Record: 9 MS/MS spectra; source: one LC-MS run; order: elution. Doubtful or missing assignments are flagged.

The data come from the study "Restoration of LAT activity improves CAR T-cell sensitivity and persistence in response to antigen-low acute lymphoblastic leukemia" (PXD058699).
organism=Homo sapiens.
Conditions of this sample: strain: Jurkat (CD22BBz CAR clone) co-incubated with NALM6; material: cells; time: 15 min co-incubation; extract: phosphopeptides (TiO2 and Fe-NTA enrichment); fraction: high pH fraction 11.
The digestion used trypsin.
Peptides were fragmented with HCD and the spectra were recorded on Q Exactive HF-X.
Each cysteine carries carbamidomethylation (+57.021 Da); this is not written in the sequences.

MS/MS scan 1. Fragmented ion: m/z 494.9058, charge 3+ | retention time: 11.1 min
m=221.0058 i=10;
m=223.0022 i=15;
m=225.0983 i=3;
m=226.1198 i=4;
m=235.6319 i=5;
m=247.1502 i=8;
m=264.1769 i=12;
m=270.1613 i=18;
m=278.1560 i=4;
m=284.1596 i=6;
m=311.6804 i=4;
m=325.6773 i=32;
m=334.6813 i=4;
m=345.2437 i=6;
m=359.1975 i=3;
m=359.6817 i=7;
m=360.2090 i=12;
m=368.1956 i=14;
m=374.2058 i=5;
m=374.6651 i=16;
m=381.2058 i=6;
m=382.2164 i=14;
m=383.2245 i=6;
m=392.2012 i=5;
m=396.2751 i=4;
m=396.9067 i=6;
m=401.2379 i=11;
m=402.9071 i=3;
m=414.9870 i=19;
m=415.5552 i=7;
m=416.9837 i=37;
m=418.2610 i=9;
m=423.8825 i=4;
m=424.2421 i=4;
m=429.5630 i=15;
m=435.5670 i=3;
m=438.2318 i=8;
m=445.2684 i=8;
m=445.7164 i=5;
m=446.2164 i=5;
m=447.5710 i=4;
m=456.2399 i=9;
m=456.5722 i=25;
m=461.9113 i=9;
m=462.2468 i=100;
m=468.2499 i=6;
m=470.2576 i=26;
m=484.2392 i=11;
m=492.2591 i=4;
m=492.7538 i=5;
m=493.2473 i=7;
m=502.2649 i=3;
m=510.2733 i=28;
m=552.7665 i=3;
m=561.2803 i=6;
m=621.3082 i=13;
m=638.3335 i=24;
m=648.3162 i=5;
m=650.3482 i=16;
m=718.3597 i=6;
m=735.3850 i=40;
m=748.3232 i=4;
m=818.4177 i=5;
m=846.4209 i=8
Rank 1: no peptide assigned
Neutral mass: 1481.696 Da

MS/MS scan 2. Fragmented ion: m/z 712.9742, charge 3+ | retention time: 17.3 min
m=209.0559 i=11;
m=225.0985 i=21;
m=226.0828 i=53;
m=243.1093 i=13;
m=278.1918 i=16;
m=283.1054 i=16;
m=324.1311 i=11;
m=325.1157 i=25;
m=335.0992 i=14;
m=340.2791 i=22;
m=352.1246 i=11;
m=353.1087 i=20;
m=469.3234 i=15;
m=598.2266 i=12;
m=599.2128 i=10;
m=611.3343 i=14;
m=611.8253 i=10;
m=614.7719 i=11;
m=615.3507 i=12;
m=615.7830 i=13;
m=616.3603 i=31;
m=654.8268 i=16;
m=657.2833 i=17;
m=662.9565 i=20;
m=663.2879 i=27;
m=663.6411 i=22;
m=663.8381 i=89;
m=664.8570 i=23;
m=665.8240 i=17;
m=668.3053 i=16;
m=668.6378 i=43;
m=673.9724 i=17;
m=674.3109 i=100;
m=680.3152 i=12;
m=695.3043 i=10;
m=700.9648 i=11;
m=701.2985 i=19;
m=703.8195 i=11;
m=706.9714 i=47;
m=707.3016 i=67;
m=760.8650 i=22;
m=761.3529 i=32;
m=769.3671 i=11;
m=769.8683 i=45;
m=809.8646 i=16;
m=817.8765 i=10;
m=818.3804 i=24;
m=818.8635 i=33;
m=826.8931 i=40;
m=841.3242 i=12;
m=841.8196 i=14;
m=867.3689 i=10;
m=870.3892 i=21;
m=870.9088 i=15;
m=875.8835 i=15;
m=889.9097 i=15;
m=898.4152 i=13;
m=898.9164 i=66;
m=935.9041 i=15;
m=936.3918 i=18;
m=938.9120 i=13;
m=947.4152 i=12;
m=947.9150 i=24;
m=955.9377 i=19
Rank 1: QNGSNDSDR(+6.02)YS(+79.97)DNEEGK(+4.03)K(+4.03) (prob. 0.70) or QNGSNDS(+79.97)DR(+6.02)YSDNEEGK(+4.03)K(+4.03) (prob. 0.20)
Organism: Homo sapiens | Neutral mass: 2135.901 Da
Ions assigned for the leading candidate: {"707.3016": "parent-NH3+++", "898.9164": "y16-H3PO4++", "226.0828": "b2-NH3", "706.9714": "parent-H2O+++", "769.8683": "y13-H3PO4++", "826.8931": "y14-H3PO4++", "818.8635": "y13++", "761.3529": "y12++", "947.9150": "y16++", "340.2791": "y3", "870.3892": "y15-H3PO4++", "225.0985": "b2-H2O", "955.9377": "y17-H3PO4++", "809.8646": "y13-H2O++", "283.1054": "b3-NH3", "469.3234": "y4", "875.8835": "y14++", "611.3343": "y10-H3PO4++", "243.1093": "b2", "938.9120": "y16-H2O++", "680.3152": "parent-H3PO4+++", "598.2266": "b6-H2O", "867.3689": "y14-NH3++", "599.2128": "b6-NH3"}

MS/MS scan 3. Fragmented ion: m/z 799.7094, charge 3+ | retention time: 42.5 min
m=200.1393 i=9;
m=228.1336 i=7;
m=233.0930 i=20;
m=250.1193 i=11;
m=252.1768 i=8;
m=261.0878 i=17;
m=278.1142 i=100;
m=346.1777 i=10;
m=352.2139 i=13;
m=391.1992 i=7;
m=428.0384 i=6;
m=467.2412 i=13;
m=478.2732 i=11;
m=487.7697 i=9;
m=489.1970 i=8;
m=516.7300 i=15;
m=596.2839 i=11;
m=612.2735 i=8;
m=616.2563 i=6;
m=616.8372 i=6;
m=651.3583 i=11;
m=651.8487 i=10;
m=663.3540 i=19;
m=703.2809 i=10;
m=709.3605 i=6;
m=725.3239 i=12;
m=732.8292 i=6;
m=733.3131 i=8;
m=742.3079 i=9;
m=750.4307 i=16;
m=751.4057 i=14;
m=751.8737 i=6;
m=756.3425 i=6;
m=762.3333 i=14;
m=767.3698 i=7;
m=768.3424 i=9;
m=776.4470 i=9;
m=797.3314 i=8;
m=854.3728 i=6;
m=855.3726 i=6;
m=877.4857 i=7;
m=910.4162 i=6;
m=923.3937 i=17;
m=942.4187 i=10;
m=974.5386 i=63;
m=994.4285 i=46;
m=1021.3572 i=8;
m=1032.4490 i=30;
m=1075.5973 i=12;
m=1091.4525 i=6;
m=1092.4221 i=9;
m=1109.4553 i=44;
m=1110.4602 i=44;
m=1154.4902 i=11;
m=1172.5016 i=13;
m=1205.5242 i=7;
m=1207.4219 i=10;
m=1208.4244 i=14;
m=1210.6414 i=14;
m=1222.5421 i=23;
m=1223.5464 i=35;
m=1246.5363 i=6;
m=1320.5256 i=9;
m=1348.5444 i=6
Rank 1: SSPVNNHHS(+79.97)PGQTPTLGQPEAR(+6.02) (prob. 0.35) or S(+79.97)SPVNNHHSPGQTPTLGQPEAR(+6.02) (prob. 0.35) or SS(+79.97)PVNNHHSPGQTPTLGQPEAR(+6.02) (prob. 0.20)
Neutral mass: 2396.106 Da
Ions assigned for the leading candidate: {"974.5386": "y9", "663.3540": "y6", "478.2732": "y4", "703.2809": "b13-H2O++", "942.4187": "b9-H3PO4", "487.7697": "y9++", "252.1768": "y2", "877.4857": "y8"}

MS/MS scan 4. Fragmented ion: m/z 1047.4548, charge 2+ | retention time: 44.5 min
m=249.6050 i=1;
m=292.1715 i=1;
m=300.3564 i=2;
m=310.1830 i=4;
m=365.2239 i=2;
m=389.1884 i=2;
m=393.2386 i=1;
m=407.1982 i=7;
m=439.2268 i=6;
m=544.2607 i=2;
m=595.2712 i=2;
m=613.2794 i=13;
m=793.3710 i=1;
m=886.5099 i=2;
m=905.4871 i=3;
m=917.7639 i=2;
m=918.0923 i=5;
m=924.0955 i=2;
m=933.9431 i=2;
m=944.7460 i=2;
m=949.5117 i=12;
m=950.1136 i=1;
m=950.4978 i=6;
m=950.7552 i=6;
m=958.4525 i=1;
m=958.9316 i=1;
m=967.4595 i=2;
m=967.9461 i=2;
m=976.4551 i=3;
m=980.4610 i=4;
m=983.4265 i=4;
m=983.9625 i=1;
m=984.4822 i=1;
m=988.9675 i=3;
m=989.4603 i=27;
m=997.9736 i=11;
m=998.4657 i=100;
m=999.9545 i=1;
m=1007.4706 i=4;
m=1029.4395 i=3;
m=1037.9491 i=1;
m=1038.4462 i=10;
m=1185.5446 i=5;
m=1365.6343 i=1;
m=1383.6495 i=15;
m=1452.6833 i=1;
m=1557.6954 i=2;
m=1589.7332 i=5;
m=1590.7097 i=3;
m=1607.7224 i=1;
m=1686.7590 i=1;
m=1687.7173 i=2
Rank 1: ER(+6.02)DHS(+79.97)PTPSVFNSDEER(+6.02) (prob. 0.99)
Modified residues: a heavy SILAC label on R2, phosphorylation on S5 and a heavy SILAC label on R17 | Precursor mass error: +2.9 ppm | Cleavages seen: 7 of 16 | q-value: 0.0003 | Organism: Homo sapiens | Neutral mass: 2092.895 Da
Ions assigned: {"998.4657": "parent-H3PO4++", "1383.6495": "y12", "613.2794": "b5-H3PO4", "1038.4462": "parent-H2O++", "407.1982": "b3", "439.2268": "y3", "1589.7332": "y14-H3PO4", "1185.5446": "y10", "310.1830": "y2", "1687.7173": "y14", "1557.6954": "b14-H3PO4", "544.2607": "b4", "389.1884": "b3-H2O", "933.9431": "y16-H3PO4++", "1365.6343": "y12-H2O", "1686.7590": "b15-H3PO4", "1452.6833": "y13-H3PO4", "292.1715": "b2"}

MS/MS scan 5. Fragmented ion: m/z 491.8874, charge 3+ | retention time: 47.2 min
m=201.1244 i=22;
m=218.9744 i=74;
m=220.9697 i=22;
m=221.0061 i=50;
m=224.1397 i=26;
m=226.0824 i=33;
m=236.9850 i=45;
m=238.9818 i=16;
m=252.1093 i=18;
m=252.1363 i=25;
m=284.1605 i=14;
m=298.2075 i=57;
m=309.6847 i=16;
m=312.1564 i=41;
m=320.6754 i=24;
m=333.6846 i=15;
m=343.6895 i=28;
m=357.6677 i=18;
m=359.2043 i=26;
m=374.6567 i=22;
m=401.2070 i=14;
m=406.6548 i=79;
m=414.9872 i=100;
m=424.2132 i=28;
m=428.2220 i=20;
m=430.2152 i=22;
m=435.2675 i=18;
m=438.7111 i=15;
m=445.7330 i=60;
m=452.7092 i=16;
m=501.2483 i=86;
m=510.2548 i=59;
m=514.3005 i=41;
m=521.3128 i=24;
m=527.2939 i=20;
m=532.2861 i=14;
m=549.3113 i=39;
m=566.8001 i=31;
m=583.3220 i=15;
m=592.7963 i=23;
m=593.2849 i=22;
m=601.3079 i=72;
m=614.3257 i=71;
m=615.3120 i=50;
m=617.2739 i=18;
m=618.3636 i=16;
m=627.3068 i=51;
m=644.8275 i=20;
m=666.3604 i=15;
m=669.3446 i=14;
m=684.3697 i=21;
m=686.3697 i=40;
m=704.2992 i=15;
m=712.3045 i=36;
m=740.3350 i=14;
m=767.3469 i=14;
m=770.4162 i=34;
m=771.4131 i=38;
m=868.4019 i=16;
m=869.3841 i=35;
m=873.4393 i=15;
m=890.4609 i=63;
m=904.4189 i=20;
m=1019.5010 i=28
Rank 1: SSS(+79.97)LEGFHNHFK(+4.03) (prob. 0.85) or SS(+79.97)SLEGFHNHFK(+4.03) (prob. 0.10)
Modified residues: phosphorylation on S3 and a SILAC label on K12 | Precursor mass error: +1.1 ppm | Cleavages seen: 7 of 11 | Organism: Homo sapiens | Neutral mass: 1472.640 Da
Ions assigned for the leading candidate: {"501.2483": "y8-H2O++", "601.3079": "y10-H3PO4++", "890.4609": "y7", "445.7330": "y7++", "510.2548": "y8++", "298.2075": "y2", "686.3697": "y5", "549.3113": "y4", "566.8001": "y9++", "343.6895": "y5++", "1019.5010": "y8", "644.8275": "y11-H3PO4++", "435.2675": "y3", "873.4393": "y7-NH3", "669.3446": "y5-NH3", "532.2861": "y4-NH3"}

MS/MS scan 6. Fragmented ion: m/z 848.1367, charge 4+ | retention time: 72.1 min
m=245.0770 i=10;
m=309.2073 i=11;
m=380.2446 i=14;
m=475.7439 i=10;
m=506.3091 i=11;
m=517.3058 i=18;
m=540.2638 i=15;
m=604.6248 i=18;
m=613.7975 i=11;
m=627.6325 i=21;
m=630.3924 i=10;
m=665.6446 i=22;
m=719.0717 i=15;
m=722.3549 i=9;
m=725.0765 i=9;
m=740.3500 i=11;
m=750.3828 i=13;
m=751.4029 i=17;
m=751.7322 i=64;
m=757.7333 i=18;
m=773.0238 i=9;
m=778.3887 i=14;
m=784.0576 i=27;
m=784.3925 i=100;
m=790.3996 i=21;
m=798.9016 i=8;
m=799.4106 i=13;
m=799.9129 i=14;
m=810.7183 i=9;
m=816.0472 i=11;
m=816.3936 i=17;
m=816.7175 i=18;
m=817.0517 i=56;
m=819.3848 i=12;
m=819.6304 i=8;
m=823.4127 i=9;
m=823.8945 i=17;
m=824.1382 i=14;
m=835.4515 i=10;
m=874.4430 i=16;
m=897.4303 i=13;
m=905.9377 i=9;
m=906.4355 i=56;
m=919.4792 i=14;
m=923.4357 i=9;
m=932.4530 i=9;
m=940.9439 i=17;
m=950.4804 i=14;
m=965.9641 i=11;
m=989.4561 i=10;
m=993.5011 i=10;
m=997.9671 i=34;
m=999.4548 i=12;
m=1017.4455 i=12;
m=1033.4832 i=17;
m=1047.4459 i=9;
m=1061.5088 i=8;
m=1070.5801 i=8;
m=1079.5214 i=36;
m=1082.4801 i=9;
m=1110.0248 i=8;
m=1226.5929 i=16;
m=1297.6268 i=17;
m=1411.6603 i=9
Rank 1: TPFK(+4.03)DEIDEFANS(+79.97)PSEDK(+4.03)EESM(+15.99)EIHATGK(+4.03) (prob. 0.85) or TPFK(+4.03)DEIDEFANSPS(+79.97)EDK(+4.03)EESM(+15.99)EIHATGK(+4.03) (prob. 0.05)
Modified residues: a SILAC label on K4, phosphorylation on S13, a SILAC label on K18, oxidation on M22 and a SILAC label on K29 | Precursor mass error: +2.8 ppm | Cleavages seen: 12 of 28 | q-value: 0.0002 | Organism: Homo sapiens | Neutral mass: 3388.518 Da
Ions assigned for the leading candidate: {"906.4355": "y16++", "1079.5214": "b9", "997.9671": "y18-H3PO4++", "604.6248": "y16+++", "517.3058": "y5", "1033.4832": "y19-H3PO4++", "940.9439": "y17-H3PO4++", "1297.6268": "b11", "1226.5929": "b10", "540.2638": "b9++", "950.4804": "b8", "380.2446": "y4", "897.4303": "y16-H2O++", "309.2073": "y3", "613.7975": "b10++", "835.4515": "b7", "993.5011": "y9", "475.7439": "b8++", "630.3924": "y6", "1411.6603": "b12", "1082.4801": "y19++", "1061.5088": "b9-H2O"}

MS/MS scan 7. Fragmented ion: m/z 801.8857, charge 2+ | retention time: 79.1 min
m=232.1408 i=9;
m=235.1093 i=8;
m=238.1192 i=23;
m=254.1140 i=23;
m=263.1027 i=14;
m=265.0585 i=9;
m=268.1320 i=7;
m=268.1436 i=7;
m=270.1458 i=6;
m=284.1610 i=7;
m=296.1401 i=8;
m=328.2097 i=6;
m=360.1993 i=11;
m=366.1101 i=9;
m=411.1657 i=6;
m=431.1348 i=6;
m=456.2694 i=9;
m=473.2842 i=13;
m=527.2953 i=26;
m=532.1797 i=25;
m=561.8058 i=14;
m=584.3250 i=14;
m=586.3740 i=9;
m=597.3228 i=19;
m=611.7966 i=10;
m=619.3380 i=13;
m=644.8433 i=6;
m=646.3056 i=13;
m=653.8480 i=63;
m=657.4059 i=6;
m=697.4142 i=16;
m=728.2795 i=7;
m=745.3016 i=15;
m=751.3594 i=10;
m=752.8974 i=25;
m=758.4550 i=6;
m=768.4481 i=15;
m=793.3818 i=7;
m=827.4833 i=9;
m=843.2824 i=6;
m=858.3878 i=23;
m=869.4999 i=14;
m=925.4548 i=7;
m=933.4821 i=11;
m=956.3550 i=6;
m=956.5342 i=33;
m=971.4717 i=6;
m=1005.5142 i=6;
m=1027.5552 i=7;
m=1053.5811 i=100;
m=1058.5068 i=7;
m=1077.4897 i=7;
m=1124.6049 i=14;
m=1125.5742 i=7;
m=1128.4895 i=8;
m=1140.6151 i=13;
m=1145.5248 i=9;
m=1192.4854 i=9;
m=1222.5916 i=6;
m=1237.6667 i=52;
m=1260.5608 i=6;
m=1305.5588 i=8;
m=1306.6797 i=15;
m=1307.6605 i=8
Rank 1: TPS(+79.97)PSPSTALQQFR(+6.02) (prob. 0.98)
Modified residues: phosphorylation on S3 and a heavy SILAC label on R14 | Precursor mass error: +1.4 ppm | Cleavages seen: 11 of 13 | Organism: Homo sapiens | Neutral mass: 1601.757 Da
Ions assigned: {"1053.5811": "y9", "653.8480": "y12-H3PO4++", "1237.6667": "y11", "956.5342": "y8", "527.2953": "y9++", "532.1797": "b5-H2O", "752.8974": "parent-H3PO4++", "697.4142": "y5", "768.4481": "y6", "1306.6797": "y12-H3PO4", "561.8058": "y10-H2O++", "584.3250": "y4", "869.4999": "y7", "1140.6151": "y10", "619.3380": "y11++", "751.3594": "y13++", "265.0585": "internal-PS(+79.97)", "456.2694": "y3", "366.1101": "b3", "268.1320": "b3-H3PO4", "793.3818": "parent-NH3++", "328.2097": "y2"}

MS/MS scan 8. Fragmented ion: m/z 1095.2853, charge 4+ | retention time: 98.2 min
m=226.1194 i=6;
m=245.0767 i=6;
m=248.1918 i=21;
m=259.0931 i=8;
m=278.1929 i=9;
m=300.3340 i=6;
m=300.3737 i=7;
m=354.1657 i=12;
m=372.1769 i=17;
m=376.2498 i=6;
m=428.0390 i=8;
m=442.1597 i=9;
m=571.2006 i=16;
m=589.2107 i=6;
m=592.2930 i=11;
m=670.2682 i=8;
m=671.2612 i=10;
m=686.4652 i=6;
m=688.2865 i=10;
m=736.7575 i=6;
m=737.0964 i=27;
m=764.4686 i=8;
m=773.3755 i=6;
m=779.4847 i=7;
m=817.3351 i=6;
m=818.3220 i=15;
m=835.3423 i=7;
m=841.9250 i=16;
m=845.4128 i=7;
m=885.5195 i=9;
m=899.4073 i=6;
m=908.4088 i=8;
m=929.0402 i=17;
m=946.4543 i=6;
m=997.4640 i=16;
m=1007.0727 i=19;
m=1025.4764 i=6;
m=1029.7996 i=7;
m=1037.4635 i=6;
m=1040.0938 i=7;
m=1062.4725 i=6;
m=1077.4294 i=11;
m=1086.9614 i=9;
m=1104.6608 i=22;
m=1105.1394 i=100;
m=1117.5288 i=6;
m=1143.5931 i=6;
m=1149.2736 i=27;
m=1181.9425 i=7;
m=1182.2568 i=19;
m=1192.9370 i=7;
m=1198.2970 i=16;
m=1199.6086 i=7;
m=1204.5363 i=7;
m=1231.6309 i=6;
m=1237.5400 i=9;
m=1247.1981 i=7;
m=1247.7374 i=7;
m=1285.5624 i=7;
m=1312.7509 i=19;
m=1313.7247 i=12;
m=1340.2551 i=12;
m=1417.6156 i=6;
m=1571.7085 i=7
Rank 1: ENTDEVFPDEQLS(+79.97)DGENGIPVGVSPDK(+4.03)LPGSLGHPR(+6.02)PQEK(+4.03) (prob. 0.90)
Modified residues: phosphorylation on S13, a SILAC label on K27, a heavy SILAC label on R36 and a SILAC label on K40 | Precursor mass error: +3.1 ppm | Cleavages seen: 13 of 39 | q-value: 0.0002 | Organism: Homo sapiens | Neutral mass: 4377.112 Da
Ions assigned: {"1105.1394": "y21++", "737.0964": "y21+++", "1007.0727": "y19++", "1312.7509": "y12", "929.0402": "y17++", "571.2006": "b5-H2O", "818.3220": "b7-NH3", "1340.2551": "y26++", "671.2612": "b6-NH3", "688.2865": "b6", "885.5195": "y16++", "442.1597": "b4-H2O", "764.4686": "y6", "670.2682": "b6-H2O", "1247.1981": "y24++", "835.3423": "b7", "779.4847": "y14++", "1181.9425": "y33+++", "226.1194": "internal-PQ", "589.2107": "b5", "245.0767": "internal-DE", "817.3351": "b7-H2O", "1417.6156": "b12"}

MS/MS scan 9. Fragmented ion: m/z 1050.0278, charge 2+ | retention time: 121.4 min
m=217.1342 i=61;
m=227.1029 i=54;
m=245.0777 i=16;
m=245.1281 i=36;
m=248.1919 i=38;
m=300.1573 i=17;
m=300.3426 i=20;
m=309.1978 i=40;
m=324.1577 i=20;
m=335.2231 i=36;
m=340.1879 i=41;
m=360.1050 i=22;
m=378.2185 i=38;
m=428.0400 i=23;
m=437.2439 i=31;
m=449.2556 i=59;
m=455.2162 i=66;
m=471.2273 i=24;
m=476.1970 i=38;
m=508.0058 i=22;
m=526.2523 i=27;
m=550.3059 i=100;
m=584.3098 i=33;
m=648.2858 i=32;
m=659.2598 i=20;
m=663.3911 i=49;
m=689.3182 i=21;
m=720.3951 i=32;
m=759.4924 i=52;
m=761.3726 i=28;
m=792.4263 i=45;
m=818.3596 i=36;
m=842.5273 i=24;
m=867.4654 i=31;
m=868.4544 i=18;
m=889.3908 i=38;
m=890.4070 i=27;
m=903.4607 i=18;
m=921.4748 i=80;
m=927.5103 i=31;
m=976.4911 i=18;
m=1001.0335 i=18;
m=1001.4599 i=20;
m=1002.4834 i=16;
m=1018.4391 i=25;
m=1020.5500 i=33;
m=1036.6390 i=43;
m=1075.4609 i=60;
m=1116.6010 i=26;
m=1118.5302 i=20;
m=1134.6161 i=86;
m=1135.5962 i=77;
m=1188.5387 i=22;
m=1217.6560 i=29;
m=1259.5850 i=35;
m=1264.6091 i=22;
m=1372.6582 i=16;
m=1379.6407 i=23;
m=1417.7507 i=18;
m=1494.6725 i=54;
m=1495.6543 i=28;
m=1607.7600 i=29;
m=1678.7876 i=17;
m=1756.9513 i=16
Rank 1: FPPEITVT(+79.97)PPT(+79.97)PTLLSPK(+4.03) (prob. 0.75) or FPPEIT(+79.97)VTPPT(+79.97)PTLLSPK(+4.03) (prob. 0.20)
Organism: Homo sapiens | Neutral mass: 2098.041 Da
Ions assigned for the leading candidate: {"1134.6161": "y10", "217.1342": "a2", "759.4924": "y7", "1036.6390": "y10-H3PO4", "340.1879": "internal-PEI", "248.1919": "y2", "335.2231": "y3", "245.1281": "b2", "584.3098": "b5", "867.4654": "b8-H3PO4", "437.2439": "internal-PPEI", "927.5103": "y17-H3PO4++", "1217.6560": "y11-H3PO4", "1116.6010": "y10-H2O", "471.2273": "b4", "842.5273": "y8-H3PO4", "324.1577": "internal-PPE", "976.4911": "y17++", "1417.7507": "y13-H3PO4", "1001.0335": "parent-H3PO4++", "1756.9513": "y16-H3PO4"}